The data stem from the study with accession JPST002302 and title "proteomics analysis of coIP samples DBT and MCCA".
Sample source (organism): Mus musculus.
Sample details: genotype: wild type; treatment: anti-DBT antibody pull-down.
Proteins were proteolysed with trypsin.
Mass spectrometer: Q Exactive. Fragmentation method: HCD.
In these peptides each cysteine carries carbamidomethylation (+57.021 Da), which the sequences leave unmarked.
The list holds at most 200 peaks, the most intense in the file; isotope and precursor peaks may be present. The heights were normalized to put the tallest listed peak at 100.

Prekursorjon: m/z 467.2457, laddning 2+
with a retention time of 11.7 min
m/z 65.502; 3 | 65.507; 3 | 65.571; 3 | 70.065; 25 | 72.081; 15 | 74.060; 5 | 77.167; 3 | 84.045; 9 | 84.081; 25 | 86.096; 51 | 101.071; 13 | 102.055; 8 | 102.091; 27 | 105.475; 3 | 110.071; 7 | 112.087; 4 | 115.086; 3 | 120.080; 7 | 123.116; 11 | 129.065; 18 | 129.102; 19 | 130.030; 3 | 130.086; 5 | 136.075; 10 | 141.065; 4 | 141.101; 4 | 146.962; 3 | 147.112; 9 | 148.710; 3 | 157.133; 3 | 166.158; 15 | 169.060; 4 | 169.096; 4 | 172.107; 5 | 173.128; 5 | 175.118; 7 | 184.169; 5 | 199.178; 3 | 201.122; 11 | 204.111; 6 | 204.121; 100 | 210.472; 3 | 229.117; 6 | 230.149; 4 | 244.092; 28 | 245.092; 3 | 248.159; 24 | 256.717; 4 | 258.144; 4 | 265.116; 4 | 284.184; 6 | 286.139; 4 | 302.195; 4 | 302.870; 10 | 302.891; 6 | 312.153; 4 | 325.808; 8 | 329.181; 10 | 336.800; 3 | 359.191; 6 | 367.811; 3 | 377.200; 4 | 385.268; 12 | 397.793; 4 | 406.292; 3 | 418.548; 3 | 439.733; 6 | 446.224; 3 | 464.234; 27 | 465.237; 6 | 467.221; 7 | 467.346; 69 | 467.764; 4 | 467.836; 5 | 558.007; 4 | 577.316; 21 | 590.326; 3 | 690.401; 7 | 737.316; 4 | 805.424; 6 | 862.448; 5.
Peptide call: AGDLISETK [99%]
Mods: none
Precursor error: -5.0 ppm
Share of listed intensity explained: 38%
Backbone bonds with an ion: 8 of 8
Species: Mus musculus
Interpreted peaks: 74.060 is imm T, 84.045 is imm E-H2O, 84.081 is imm K-NH3, 86.096 is imm L/I, 101.071 is a(2), 102.055 is imm E, 129.065 is b(2), 129.102 is y(1)-H2O, 130.086 is y(1)-NH3, 147.112 is y(1), 230.149 is y(2)-H2O, 244.092 is b(3), 245.092 is b(3) isotope, 248.159 is y(2), 286.139 is internal GDL, 359.191 is y(3)-H2O, 377.200 is y(3), 446.224 is y(4)-H2O, 464.234 is y(4), 465.237 is y(4) isotope, 577.316 is y(5), 690.401 is y(6), 805.424 is y(7), 862.448 is y(8)